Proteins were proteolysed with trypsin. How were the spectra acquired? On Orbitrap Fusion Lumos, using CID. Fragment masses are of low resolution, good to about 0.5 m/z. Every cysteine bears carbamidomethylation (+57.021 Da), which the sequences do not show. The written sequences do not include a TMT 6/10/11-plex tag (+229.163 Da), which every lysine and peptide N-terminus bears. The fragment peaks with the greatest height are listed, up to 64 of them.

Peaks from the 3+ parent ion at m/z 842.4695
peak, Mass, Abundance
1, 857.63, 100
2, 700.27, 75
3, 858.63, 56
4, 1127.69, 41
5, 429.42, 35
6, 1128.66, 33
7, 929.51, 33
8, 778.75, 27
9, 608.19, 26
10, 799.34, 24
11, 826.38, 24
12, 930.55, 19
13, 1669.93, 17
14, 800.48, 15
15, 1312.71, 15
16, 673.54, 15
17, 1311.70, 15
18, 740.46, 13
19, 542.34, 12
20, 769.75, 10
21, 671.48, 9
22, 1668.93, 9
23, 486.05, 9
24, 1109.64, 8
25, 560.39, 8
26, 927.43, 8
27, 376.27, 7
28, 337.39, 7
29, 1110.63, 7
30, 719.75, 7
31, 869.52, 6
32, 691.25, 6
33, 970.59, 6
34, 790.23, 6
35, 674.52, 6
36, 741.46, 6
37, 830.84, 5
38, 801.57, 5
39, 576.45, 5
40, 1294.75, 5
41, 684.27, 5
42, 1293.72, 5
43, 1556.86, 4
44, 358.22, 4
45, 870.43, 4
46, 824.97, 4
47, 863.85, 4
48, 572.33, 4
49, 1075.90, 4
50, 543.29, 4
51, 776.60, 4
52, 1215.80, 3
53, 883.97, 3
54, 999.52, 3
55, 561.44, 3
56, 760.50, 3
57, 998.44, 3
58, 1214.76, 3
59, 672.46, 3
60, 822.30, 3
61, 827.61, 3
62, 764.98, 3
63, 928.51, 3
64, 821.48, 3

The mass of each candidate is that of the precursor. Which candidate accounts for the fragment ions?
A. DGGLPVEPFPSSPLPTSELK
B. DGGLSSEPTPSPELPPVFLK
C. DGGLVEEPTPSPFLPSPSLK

C, namely DGGLVEEPTPSPFLPSPSLK. b and y ions matched to peaks: 2 for A, 4 for B and 22 for C.

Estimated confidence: 99%
Identified fragments:
m/z 376.27: y1
m/z 576.45: y3
m/z 673.54: y4
m/z 337.39: y4^2
m/z 760.50: y5
m/z 857.63: y6
m/z 429.42: y6^2
m/z 970.59: y7
m/z 486.05: y7^2
m/z 1214.76: y9
m/z 608.19: y9^2
m/z 700.27: y11^2
m/z 799.34: y13^2
m/z 572.33: b4
m/z 671.48: b5
m/z 929.51: b7
m/z 1127.69: b9
m/z 1311.70: b11
m/z 778.75: b13^2
m/z 1668.93: b14
m/z 1109.64: b9-18
m/z 1293.72: b11-18
m/z 769.75: b13-18^2
m/z 826.38: b14-18^2 or b14-17^2
m/z 672.46: b5 isotope
m/z 674.52: y4 isotope
m/z 858.63: y6 isotope
m/z 930.55: b7 isotope
m/z 1110.63: b9-18 isotope
m/z 1128.66: b9 isotope